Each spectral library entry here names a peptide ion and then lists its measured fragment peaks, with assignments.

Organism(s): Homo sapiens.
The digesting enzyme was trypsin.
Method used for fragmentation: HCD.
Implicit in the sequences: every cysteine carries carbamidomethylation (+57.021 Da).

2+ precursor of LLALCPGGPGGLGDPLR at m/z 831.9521
m=120.080 i=6
m=129.102 i=9
m=133.043 i=7 = Imm-C(cam)
m=136.075 i=4
m=147.112 i=2
m=157.134 i=4 = internal LA-CO
m=175.119 i=7 = y1
m=185.128 i=4 = internal LA
m=199.180 i=13 = a2
m=211.143 i=3 = internal PL
m=227.175 i=27 = b2
m=243.108 i=2
m=244.165 i=2
m=246.127 i=4 = internal LC-CO
m=254.149 i=3
m=274.121 i=6 = internal LC
m=296.195 i=3
m=298.212 i=41 = b3
m=301.187 i=3
m=345.158 i=11 = internal ALC
m=367.232 i=6
m=368.228 i=3 = y3-NH3
m=372.132 i=2 = internal CPGG
m=372.188 i=4
m=383.301 i=6 = a4
m=385.255 i=58 = y3
m=387.205 i=7
m=389.213 i=3
m=391.195 i=2
m=411.296 i=7 = b4
m=430.248 i=2
m=441.245 i=2 = y9++
m=443.225 i=3
m=458.242 i=11 = internal LALC
m=460.250 i=2
m=469.755 i=3 = y10++
m=486.230 i=4
m=497.235 i=2 = internal PGGLGD
m=503.256 i=6
m=536.282 i=2
m=546.792 i=13 = y12++
m=554.254 i=3
m=557.304 i=4 = y5
m=571.282 i=3
m=614.288 i=4
m=626.809 i=5 = y13++
m=631.314 i=3
m=670.382 i=3 = y6
m=708.330 i=8
m=718.345 i=5
m=727.407 i=3 = y7
m=784.429 i=4 = y8
m=796.391 i=2
m=813.426 i=3
m=814.405 i=6
m=881.481 i=11 = y9
m=938.505 i=8 = y10
m=995.526 i=12 = y11
m=1075.548 i=4 = y12-NH3
m=1092.577 i=100 = y12
m=1235.580 i=2 = y13-NH3
m=1252.608 i=26 = y13
m=1365.698 i=7 = y14
m=1436.737 i=6 = y15
Assignment confidence: confident

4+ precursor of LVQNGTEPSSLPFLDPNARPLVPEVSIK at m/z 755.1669
m=101.071 i=3 = Imm-Q
m=120.081 i=8 = Imm-F
m=129.103 i=5 = y1-H2O
m=130.086 i=5 = y1-NH3
m=136.076 i=9
m=147.113 i=10 = y1
m=169.134 i=7 = internal VP-CO
m=173.129 i=8 = internal SL-CO
m=174.087 i=4
m=183.149 i=4 = internal LP-CO
m=185.165 i=9 = a2
m=197.129 i=7 = internal VP
m=201.124 i=5 = internal SL
m=202.082 i=5
m=204.135 i=3
m=211.144 i=4 = internal LP
m=213.160 i=5 = b2
m=217.134 i=19 = internal PF-CO
m=227.103 i=4 = internal EP
m=236.103 i=11
m=245.129 i=14 = internal PF
m=254.114 i=6
m=260.198 i=5 = y2
m=305.182 i=3
m=326.172 i=8 = internal LDP
m=341.219 i=4 = b3
m=347.229 i=6 = y3
m=358.212 i=4 = internal LPF
m=395.192 i=4
m=397.207 i=4
m=446.298 i=7 = y4
m=473.241 i=16 = internal PFLD
m=596.308 i=4 = b6-NH3
m=613.334 i=3 = b6
m=616.344 i=6
m=631.360 i=34 = y17+++
m=655.854 i=28
m=668.360 i=4
m=672.396 i=11 = y6
m=699.368 i=5
m=710.420 i=55 = y13++
m=724.368 i=9 = b7-H2O
m=725.352 i=7 = b7-NH3
m=742.373 i=16 = b7
m=747.387 i=5
m=767.936 i=12 = y14++
m=807.938 i=4
m=815.432 i=11
m=824.477 i=22 = y15++
m=896.410 i=5
m=898.012 i=17 = y16++
m=914.499 i=7
m=946.537 i=100 = y17++
m=977.464 i=4
m=978.457 i=4
m=985.540 i=6
m=995.481 i=10 = b10-H2O
m=1013.493 i=5 = b10
m=1014.484 i=4
m=1114.578 i=12
m=1213.644 i=3 = b23-NH3++
m=1220.681 i=8
m=1310.706 i=6
m=1419.841 i=5 = y13
Assignment confidence: confident

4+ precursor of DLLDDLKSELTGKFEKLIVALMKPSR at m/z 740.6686
m=213.159 i=10 = internal IV
m=229.118 i=100 = b2
m=298.138 i=10
m=342.205 i=13 = b3
m=344.144 i=26 = internal LDD
m=359.203 i=63 = y3
m=366.215 i=11 = y6++
m=401.733 i=12 = y7++
m=451.268 i=12 = y8++
m=457.227 i=11 = b4
m=487.298 i=48 = y4
m=572.256 i=14 = b5
m=618.338 i=83 = y5
m=628.409 i=10
m=655.616 i=10
m=683.639 i=31 = y24++++
m=683.891 i=50 = y24++++ 13C
m=684.141 i=36 = y24++++ 13C2
m=712.165 i=12
m=712.415 i=11
m=716.413 i=16 = y19+++
m=731.422 i=64 = y6
m=735.427 i=13
m=736.418 i=27 = precursor-NH3++++
m=736.664 i=17 = precursor-NH3++++ 13C
m=746.388 i=10
m=759.110 i=21 = y20+++
m=766.457 i=26 = y13++
m=796.805 i=12 = y21+++
m=797.139 i=22 = y21+++ 13C
m=802.461 i=97 = y7
m=802.925 i=16
m=835.146 i=13 = y22+++
m=835.497 i=19
m=859.009 i=15 = y15++
m=859.487 i=30
m=859.976 i=26
m=873.490 i=51 = y23+++
m=901.526 i=77 = y8
m=905.518 i=11
m=909.537 i=24 = y16++
m=911.186 i=48 = y24+++
m=914.503 i=15
m=916.011 i=10
m=916.514 i=17
m=916.992 i=13 = b16++
m=921.523 i=12
m=944.530 i=10
m=964.515 i=11 = b17-H2O++
m=965.537 i=12
m=966.063 i=17
m=973.525 i=18 = b17++
m=987.544 i=10
m=992.557 i=12
m=1001.560 i=16
m=1014.613 i=34 = y9
m=1016.602 i=12
m=1020.533 i=12
m=1029.505 i=18 = b9
m=1030.576 i=18
m=1072.560 i=10
m=1074.112 i=32 = y19++
m=1127.698 i=18 = y10
m=1142.595 i=10 = b10
Assignment confidence: confident